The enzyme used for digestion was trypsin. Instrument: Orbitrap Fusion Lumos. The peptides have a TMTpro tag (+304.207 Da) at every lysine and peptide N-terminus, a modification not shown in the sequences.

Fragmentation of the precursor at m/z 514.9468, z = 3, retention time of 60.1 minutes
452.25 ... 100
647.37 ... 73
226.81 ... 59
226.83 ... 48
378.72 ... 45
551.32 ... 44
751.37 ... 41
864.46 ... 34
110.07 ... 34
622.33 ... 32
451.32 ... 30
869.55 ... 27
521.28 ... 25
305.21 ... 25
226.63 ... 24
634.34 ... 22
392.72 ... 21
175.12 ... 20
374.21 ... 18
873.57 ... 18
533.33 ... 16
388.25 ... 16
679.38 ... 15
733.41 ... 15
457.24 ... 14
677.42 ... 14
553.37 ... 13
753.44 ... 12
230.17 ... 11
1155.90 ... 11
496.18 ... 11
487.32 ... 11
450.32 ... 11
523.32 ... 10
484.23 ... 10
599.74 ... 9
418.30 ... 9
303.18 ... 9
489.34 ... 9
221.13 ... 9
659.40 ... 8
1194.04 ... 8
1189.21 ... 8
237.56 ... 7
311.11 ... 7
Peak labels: 452.25 [b1], 551.32 [b2], 751.37 [y6], 864.46 [y7], 622.33 [y5], 521.28 [y4], 305.21 [cleaved tag], 175.12 [y1], 374.21 [y3], 679.38 [b3], 487.32 [b2-CH4SO], 523.32 [a2], 303.18 [y2]
Putative peptide: M(+15.99)VQLETFAQR
Conf.: 99%
Mods: oxidation on M1; Share of listed intensity explained: 38%; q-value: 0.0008